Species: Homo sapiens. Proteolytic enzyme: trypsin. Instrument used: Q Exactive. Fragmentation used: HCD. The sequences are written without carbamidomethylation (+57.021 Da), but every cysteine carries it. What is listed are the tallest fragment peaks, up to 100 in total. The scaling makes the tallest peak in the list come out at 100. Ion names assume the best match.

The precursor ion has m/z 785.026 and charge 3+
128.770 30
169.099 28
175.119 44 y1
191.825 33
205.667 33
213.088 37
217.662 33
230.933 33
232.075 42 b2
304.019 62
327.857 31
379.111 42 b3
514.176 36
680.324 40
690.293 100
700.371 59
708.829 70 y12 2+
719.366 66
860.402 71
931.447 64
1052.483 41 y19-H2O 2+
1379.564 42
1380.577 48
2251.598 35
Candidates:
- ACM[Oxidation]LTTATAHDGDVNVISW[Dioxidation]SR (0.35)
Observed mass: 2352.056 Da